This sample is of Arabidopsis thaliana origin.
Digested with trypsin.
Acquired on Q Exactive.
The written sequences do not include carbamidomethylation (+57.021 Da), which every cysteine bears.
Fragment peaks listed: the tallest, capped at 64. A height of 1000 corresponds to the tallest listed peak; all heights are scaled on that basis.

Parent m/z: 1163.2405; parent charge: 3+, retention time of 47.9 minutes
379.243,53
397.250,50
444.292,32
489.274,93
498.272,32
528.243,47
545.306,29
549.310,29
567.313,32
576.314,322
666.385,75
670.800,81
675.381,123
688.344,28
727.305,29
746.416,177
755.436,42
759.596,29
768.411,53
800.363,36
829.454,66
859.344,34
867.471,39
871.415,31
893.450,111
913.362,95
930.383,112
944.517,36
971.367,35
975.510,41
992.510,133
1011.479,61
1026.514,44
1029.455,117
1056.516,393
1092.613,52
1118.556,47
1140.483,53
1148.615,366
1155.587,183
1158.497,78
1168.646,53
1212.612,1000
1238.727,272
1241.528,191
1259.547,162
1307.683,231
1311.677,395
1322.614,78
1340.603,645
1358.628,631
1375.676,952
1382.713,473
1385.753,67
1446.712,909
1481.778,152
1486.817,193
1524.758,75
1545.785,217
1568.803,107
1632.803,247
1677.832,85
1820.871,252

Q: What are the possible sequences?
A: AVDQNSEGEVETVPIVSTSVAYGVYM(ox)AVSSNLR
Assignment confidence: very strong
Other possibilities: none

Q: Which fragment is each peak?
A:
  1212.612 y11
  1375.676 y12
  1446.712 y13
  1340.603 b13-H2O
  1358.628 b13
  1382.713 y13-CH4SO
  1311.677 y12-CH4SO
  1056.516 y9
  1148.615 y11-CH4SO
  576.314 y5
  1820.871 y17
  1632.803 y15
  1545.785 y14
  1241.528 b12-H2O
  1155.587 y10
  746.416 y7
  1259.547 b12
  1481.778 y14-CH4SO
  675.381 y6
  1029.455 b10
  930.383 b9
  893.450 y8
  913.362 b9-NH3
  489.274 y4
  1158.497 b11
  829.454 y8-CH4SO
  1140.483 b11-H2O
  397.250 internal PIVS
  528.243 b5
  688.344 y12++

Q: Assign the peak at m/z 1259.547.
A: That peak, m/z 1259.547, is b12: the first 12 residues (AVDQNSEGEVET), charge 1+.

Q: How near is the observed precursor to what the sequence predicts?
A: A theoretical m/z of 1163.2348 puts the error at +4.9 ppm.

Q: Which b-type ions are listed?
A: b5, b9, b10, b11, b12 and b13.

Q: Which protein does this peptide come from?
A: Protein RETICULATA-RELATED 4, chloroplastic (RER4, Q94CJ5), residues 298 to 330 (shared; other genes: 2).